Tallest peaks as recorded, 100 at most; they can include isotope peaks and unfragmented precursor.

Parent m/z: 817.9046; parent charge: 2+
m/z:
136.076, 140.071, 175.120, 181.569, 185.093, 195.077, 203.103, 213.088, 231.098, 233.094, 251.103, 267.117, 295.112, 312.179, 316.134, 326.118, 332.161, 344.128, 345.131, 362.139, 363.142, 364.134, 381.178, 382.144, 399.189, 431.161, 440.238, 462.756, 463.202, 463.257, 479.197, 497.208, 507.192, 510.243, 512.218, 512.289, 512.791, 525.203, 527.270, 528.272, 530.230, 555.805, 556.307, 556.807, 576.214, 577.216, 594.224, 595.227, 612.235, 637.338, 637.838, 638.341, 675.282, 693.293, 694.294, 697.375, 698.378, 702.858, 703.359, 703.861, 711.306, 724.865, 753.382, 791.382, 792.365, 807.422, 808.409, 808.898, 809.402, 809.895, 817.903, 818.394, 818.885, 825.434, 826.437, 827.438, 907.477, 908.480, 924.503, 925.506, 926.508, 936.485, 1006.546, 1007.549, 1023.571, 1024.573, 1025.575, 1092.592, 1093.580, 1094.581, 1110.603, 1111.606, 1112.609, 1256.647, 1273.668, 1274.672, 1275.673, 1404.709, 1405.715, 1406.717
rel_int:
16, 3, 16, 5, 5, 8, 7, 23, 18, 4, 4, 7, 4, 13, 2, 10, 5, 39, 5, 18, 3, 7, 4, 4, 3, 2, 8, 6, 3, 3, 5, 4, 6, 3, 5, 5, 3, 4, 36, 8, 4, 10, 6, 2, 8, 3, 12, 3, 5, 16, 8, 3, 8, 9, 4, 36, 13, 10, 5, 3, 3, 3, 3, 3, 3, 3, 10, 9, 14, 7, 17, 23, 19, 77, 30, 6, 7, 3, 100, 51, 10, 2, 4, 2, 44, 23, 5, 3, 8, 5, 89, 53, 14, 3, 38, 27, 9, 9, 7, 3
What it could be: {"ETMYSVVQK[Acetyl]SQHR": 0.99}
Mods: acetylation on K9
Molecular formula: C69H111N21O23S
Calculated mass: 1633.7882 Da
Error: +3.9 ppm
Cleavages seen: 12 of 12
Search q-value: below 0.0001
Protein: V-type proton ATPase catalytic subunit A (VMA1, P17255)
Position in protein: 328-340
Observed mass: 1633.795 Da
Order not shown by the fragments: none
Assignments:
924.503  y7
1110.603  y9
825.434  y6
1111.606  y9 isotope
925.506  y7 isotope
1023.571  y8
344.128  b3-H2O
1273.668  y10
527.270  y4
697.375  y5
826.437  y6 isotope
1274.672  y10 isotope
1024.573  y8 isotope
213.088  b2-H2O
362.139  b3
231.098  b2
817.903  p++
136.076  Imm-Y
637.338  y10++
175.120  y1
809.402  p-H2O++ isotope
1112.609  y9 2nd isotope
698.378  y5 isotope
312.179  y2
594.224  b5-H2O
808.409  y6-NH3
702.858  y11++
555.805  y9++
926.508  y7 2nd isotope
1404.709  y11
693.293  b6-H2O
808.898  p-H2O++
1275.673  y10 2nd isotope
440.238  y3
1093.580  y9-NH3
637.838  y10++ isotope
528.272  y4 isotope
267.117  int MY-CO
203.103  a2
364.134  int MYS-H2O
907.477  y7-NH3
1405.715  y11 isotope
507.192  b4-H2O
462.756  y7++
556.307  y9++ isotope
827.438  y6 2nd isotope
703.359  y11++ isotope
345.131  b3-H2O isotope
512.289  y8++
1094.581  y9-NH3 isotope
1025.575  y8 2nd isotope
612.235  b5
497.208  a4
295.112  int MY
525.203  b4
251.103  int YS
233.094  int TM
382.144  int MYS
1006.546  y8-NH3
694.294  b6-H2O isotope
1092.592  y9-H2O
595.227  b5-H2O isotope
1256.647  y10-NH3
807.422  y6-H2O
638.341  y10++ 2nd isotope
463.257  y7++ isotope
703.861  y11++ 2nd isotope
1406.717  y11 2nd isotope
753.382  y12++
792.365  b7-H2O
363.142  b3 isotope
908.480  y7-NH3 isotope
512.791  y8++ isotope
510.243  y4-NH3
711.306  b6
556.807  y9++ 2nd isotope
1007.549  y8-NH3 isotope

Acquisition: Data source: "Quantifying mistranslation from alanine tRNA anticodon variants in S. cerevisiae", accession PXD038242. Sample organism: Saccharomyces cerevisiae. The sample was digested using trypsin. Acquisition: HCD on Orbitrap Eclipse.